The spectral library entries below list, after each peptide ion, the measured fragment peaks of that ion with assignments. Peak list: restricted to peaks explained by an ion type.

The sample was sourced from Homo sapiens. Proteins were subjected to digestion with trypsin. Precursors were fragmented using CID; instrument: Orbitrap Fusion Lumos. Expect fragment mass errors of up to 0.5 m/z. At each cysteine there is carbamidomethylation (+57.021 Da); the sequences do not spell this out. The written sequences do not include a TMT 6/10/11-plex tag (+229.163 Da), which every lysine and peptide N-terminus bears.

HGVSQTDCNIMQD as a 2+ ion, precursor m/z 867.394
1472.74[23.2] (b11)
1367.65[4.6] (y12)
1342.67[4.0] (b10 13C)
1341.76[47.4] (b10)
1228.68[6.5] (b9)
1114.59[9.3] (b8)
954.57[21.5] (b7)
858.77[14.4] (precursor-H2O^2)
839.60[9.3] (b6)
821.44[3.9] (b6-H2O)
800.95[80.8] (b12^2)
780.37[4.9] (y6)
738.45[10.6] (b5)
736.82[36.0] (b11^2)
728.14[8.8] (b11-H2O^2)
671.39[100.0] (b10^2)
614.99[34.6] (b9^2)
610.30[3.0] (b4)
523.38[13.0] (b3)
424.29[2.3] (b2)
393.15[10.3] (y3)
376.20[2.2] (y3-NH3)
367.25[4.3] (b1)
262.18[2.1] (y2)
P(correct): 99%

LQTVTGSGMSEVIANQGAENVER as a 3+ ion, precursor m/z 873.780
1532.94[14.9] (b13)
1419.81[17.8] (b12)
1321.74[10.0] (b11 13C)
1320.74[11.1] (b11)
1214.96[8.2] (b22-NH3^2)
1200.71[15.9] (y11)
1158.64[10.3] (b21^2)
1105.71[12.2] (b9 13C)
1104.71[15.8] (b9)
1088.66[28.9] (y10 13C)
1087.66[36.6] (y10)
1071.57[9.0] (y10-NH3 13C)
1070.61[12.3] (y10-NH3)
1017.63[28.8] (y9 13C)
1016.63[47.0] (y9)
999.62[12.6] (y9-NH3)
973.68[8.1] (b8)
952.02[14.4] (b17^2)
916.71[10.4] (b7)
903.59[11.0] (y8 13C)
902.59[18.8] (y8)
852.85[34.2] (y16^2)
802.88[50.3] (b14^2)
775.54[32.1] (y7 13C)
774.50[73.9] (y7)
773.55[9.5] (b5 13C)
772.61[16.4] (b5)
767.38[81.2] (b13^2)
749.52[9.8] (y14-H2O^2)
717.49[18.5] (y6)
710.72[100.0] (b12^2)
701.65[13.7] (b12-H2O^2)
672.54[13.3] (b4 13C)
671.55[33.7] (b4)
661.22[21.3] (b11^2)
652.14[42.2] (b11-H2O^2)
647.40[10.2] (y5 13C)
646.47[28.6] (y5)
553.12[26.9] (b9^2)
518.38[9.6] (y4 13C)
517.43[37.0] (y4)
487.57[8.4] (b8^2)
403.28[9.2] (y3)
304.23[10.0] (y2)
P(correct): 99%